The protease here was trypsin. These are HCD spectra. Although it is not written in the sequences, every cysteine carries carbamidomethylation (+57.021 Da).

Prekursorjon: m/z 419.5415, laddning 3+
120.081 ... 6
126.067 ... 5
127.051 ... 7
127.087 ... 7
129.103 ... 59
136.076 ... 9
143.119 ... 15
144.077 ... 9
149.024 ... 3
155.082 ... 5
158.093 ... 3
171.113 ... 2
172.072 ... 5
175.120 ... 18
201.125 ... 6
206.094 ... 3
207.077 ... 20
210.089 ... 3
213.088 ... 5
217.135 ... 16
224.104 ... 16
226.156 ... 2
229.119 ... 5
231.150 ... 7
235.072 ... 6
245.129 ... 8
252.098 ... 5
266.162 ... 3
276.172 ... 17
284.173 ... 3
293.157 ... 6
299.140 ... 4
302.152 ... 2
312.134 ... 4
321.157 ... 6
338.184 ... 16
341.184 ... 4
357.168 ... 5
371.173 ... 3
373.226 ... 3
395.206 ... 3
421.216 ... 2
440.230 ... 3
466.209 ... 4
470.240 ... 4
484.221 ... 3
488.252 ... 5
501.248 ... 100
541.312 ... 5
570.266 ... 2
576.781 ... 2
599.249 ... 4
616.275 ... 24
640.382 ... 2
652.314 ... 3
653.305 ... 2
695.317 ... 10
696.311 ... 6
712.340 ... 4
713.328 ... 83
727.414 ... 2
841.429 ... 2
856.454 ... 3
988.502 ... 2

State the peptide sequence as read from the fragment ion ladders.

The neutral mass is 1255.603 Da for the 3+ precursor at m/z 419.5415.

y series read C-terminus first; origin at water plus a proton (19.018):
y1 175.120: +156.102 = R
y2 338.184: +163.064 = Y
y3 501.248: +163.064 = Y
y4 616.275: +115.027 = maybe D
y5 713.328: +97.053 = P
y6 841.429: +128.101 = K
y7 988.502: +147.073 = F
From the last y ion to the whole peptide (MH+): 268.11 = tentatively H + M, order unknown

So far the sequence reads [268.11]FKP[115.027]YYR, with masses in place of the unread parts.

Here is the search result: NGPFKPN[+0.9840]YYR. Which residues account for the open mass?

Gap 268.11 -> NGP (268.117)
Gap 115.027 -> N[+0.9840] (115.027)
Peptide mass: 1255.599 Da (calculated).

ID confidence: 99%
Interpreted peaks: 120.081 Imm-F | 127.087 int(GP-CO) | 136.076 Imm-Y | 144.077 a2 | 155.082 int(GP) | 158.093 y1-NH3 | 172.072 b2 | 175.120 y1 | 213.088 int(PN[+0.9840]) | 217.135 int(PF-CO) | 226.156 int(KP) | 245.129 int(PF) | 252.098 b3-NH3 | 276.172 int(FK) | 302.152 int(GPF) | 321.157 y2-NH3 | 338.184 y2 | 341.184 int(KPN[+0.9840]) | 357.168 y5++ | 373.226 int(PFK) | 421.216 y6++ | 484.221 y3-NH3 | 488.252 int(FKPN[+0.9840]) | 501.248 y3 | 599.249 y4-NH3 | 616.275 y4 | 713.328 y5 | 841.429 y6 | 988.502 y7